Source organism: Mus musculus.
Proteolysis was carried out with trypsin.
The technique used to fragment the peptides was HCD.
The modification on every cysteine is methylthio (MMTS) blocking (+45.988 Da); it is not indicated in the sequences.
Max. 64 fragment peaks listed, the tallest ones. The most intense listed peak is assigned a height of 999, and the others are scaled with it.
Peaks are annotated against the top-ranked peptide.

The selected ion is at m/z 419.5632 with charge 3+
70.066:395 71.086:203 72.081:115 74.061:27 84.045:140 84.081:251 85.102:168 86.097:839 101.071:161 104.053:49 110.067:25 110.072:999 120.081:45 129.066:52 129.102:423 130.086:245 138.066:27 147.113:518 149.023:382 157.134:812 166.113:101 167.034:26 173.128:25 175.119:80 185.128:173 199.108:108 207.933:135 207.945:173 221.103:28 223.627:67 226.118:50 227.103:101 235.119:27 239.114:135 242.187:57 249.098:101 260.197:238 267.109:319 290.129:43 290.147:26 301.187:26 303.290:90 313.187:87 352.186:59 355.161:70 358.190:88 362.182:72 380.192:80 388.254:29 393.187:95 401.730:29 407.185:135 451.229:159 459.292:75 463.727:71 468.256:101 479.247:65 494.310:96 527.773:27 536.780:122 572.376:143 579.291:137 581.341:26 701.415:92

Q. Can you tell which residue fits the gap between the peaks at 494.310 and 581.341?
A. The residue matching the gap of 87.031 is serine (S), residue mass 87.032.

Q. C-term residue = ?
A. Lysine (K)

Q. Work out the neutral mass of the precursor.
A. The value is 1255.668 Da, the product of (m/z − 1.00728) and 3.

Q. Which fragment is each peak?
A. 70.066: Imm-P; 74.061: y1++; 84.045: Imm-E-H2O; 84.081: Imm-K-NH3; 86.097: Imm-L/I; 101.071: Imm-Q; 110.072: Imm-H; 129.102: y1-H2O+; 130.086: y1-NH3+; 147.113: y1+; 157.134: a2+; 185.128: b2+; 199.108: PE-CO internal; 227.103: PE internal; 235.119: PH internal; 242.187: y2-H2O+; 260.197: y2+; 355.161: PEQ internal; 358.190: y9+++; 479.247: y8-H2O++; 494.310: y4+; 527.773: y9-H2O++; 536.780: y9++; 581.341: y5+

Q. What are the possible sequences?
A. {"AIPEQHSPHLK": "confident, 98%"}
Probably mixed in: HELAQLK/2 at m/z 419.74, with 267.109: b2+; 380.192: b3+; 388.254: y3+; 451.229: b4+; 459.292: y4+; 572.376: y5+; 579.291: b5+; 701.415: y6+